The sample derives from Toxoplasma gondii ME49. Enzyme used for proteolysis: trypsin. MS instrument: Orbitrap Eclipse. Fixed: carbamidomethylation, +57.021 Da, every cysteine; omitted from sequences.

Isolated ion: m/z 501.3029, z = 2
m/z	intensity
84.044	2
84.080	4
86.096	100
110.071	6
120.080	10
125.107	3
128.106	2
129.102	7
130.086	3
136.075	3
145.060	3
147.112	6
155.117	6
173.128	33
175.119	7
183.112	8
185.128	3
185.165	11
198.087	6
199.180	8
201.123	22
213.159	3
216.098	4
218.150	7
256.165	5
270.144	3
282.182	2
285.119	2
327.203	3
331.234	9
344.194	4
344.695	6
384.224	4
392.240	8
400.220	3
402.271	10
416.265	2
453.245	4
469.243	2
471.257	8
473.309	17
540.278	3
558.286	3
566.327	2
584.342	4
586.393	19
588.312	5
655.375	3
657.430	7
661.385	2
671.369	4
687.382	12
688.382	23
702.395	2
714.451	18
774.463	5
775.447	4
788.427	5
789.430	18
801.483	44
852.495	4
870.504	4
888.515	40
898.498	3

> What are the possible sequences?
LSSGALAALAK (prob. 99%)

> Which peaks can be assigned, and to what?
imm K-NH3 84.080; imm L/I 86.096; y1-H2O+ 129.102; y1-NH3+ 130.086; internal SG 145.060; y1+ 147.112; a2+ 173.128; b2-H2O+ 183.112; internal AL 185.128; internal SGA-H2O 198.087; b2+ 201.123; internal SGA 216.098; y2+ 218.150; internal ALA 256.165; b3-H2O+ 270.144; internal ALAA 327.203; y3+ 331.234; y9-H2O++ 392.240; y4+ 402.271; y5+ 473.309; y6+ 586.393; y7+ 657.430; b8+ 671.369; y8+ 714.451; y9+ 801.483; y10-H2O+ 870.504; y10+ 888.515

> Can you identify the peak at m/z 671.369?
m/z 671.369, ion b8+, the first 8 residues (LSSGALAA), charge 1+.

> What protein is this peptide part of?
Homeodomain-like domain protein (TGME49_233160, A0A125YTX0), residues 950 to 960.